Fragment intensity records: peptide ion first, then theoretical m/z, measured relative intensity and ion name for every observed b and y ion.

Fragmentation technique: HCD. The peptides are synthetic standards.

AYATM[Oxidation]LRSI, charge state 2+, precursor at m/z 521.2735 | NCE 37
(132.10,4%) = y(1)
(219.13,8%) = y(2)
(235.11,100%) = b(2)
(306.14,10%) = b(3)
(368.70,10%) = y(6)++
(375.24,28%) = y(3)
(488.32,52%) = y(4)
(635.35,38%) = y(5)
(736.40,56%) = y(6)
(807.44,86%) = y(7)
(970.50,4%) = y(8)

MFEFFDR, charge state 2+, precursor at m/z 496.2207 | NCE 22
(175.12,3%) = y(1)
(279.12,41%) = b(2)
(290.15,3%) = y(2)
(408.16,13%) = b(3)
(430.70,9%) = y(6)++
(437.21,12%) = y(3)
(555.23,2%) = b(4)
(584.28,38%) = y(4)
(713.33,100%) = y(5)
(860.39,48%) = y(6)

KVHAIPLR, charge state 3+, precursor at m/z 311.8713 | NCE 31
(175.12,48%) = y(1)
(183.12,3%) = b(3)++
(193.13,16%) = y(3)++
(218.64,2%) = b(4)++
(228.17,4%) = b(2)
(288.20,18%) = y(2)
(353.72,3%) = y(6)++
(365.23,14%) = b(3)
(385.26,100%) = y(3)
(436.27,17%) = b(4)
(498.34,4%) = y(4)
(569.38,5%) = y(5)

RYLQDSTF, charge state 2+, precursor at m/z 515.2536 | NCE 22
(166.09,79%) = y(1)
(267.13,28%) = y(2)
(281.16,3%) = b(4)++
(320.17,2%) = b(2)
(338.67,3%) = b(5)++
(354.17,2%) = y(3)
(382.19,3%) = b(6)++
(432.71,2%) = b(7)++
(433.26,8%) = b(3)
(469.19,2%) = y(4)
(561.31,16%) = b(4)
(597.25,3%) = y(5)
(676.34,21%) = b(5)
(763.37,42%) = b(6)
(864.42,100%) = b(7)

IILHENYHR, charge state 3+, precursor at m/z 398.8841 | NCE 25
(175.12,10%) = y(1)
(227.18,11%) = b(2)
(312.18,5%) = y(2)
(428.20,94%) = y(6)++
(475.24,4%) = y(3)
(484.74,100%) = y(7)++
(541.28,58%) = y(8)++
(589.28,13%) = y(4)
(718.33,40%) = y(5)
(855.39,11%) = y(6)

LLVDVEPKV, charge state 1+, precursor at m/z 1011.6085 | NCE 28
(227.18,13%) = b(2)
(246.18,7%) = y(2)
(326.24,6%) = b(3)
(343.23,100%) = y(3)
(441.27,26%) = b(4)
(472.28,15%) = y(4)
(540.34,17%) = b(5)
(571.34,18%) = y(5)
(669.38,31%) = b(6)
(686.37,12%) = y(6)
(785.44,7%) = y(7)
(894.53,3%) = b(8)

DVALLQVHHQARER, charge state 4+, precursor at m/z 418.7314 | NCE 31
(175.12,9%) = y(1)
(215.10,20%) = b(2)
(286.14,4%) = b(3)
(311.83,2%) = y(7)+++
(330.18,2%) = y(5)++
(344.85,2%) = y(8)+++
(387.54,3%) = y(9)+++
(398.71,15%) = y(6)++
(425.23,31%) = y(10)+++
(462.93,14%) = y(11)+++
(467.24,33%) = y(7)++
(486.61,17%) = y(12)+++
(516.78,45%) = y(8)++
(580.81,72%) = y(9)++
(637.35,100%) = y(10)++
(659.36,2%) = y(5)
(693.89,6%) = y(11)++
(796.42,2%) = y(6)

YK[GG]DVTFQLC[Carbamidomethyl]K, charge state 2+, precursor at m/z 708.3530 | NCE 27
(147.11,7%) = y(1)
(307.14,23%) = y(2)
(406.21,19%) = b(2)
(420.23,13%) = y(3)
(498.74,2%) = b(7)++
(521.24,13%) = b(3)
(548.29,10%) = y(4)
(555.28,1%) = b(8)++
(620.30,8%) = b(4)
(626.82,25%) = y(9)++
(695.35,15%) = y(5)
(721.35,7%) = b(5)
(796.40,31%) = y(6)
(868.42,6%) = b(6)
(895.47,19%) = y(7)
(996.48,8%) = b(7)
(1010.50,100%) = y(8)
(1109.56,9%) = b(8)
(1252.64,4%) = y(9)
(1269.59,4%) = b(9)